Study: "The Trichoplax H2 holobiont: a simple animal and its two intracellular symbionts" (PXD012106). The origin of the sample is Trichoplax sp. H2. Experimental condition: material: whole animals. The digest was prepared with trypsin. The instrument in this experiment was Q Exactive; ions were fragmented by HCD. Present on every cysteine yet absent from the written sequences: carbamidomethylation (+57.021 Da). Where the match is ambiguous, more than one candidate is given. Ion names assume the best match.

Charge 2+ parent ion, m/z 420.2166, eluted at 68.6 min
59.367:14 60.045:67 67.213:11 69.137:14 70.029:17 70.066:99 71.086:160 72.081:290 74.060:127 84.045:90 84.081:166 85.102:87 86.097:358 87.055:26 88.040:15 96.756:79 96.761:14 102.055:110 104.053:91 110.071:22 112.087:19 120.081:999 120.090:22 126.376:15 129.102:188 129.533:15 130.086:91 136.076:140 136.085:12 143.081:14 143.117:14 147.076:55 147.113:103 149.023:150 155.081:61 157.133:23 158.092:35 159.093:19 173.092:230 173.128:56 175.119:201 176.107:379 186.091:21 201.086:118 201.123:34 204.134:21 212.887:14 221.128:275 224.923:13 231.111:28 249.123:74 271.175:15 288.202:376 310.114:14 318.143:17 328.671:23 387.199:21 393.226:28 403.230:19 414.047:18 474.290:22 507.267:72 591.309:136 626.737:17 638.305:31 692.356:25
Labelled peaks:
immonium F 120.081
y2 288.202
immonium L/I 86.097
a2 221.128
y1 175.119
y5 591.309
immonium T 74.060
b2 249.123
immonium S 60.045
y1-NH3 158.092
b2-H2O 231.111
y6 692.356
immonium R-NH3 112.087
y3 403.230
b3-H2O 318.143
y2-NH3 271.175
immonium D 88.040
Peptide: FTSTDLR
Posterior probability: 95%
Formula: C36H58N10O13
Theoretical neutral mass: 838.4185 Da
Share of listed intensity explained: 45%
Protein match: Stereocilin LRR domain-containing protein (TRIADDRAFT_63672, B3RPN8)
Location: 765-771
Precursor neutral mass: 838.419 Da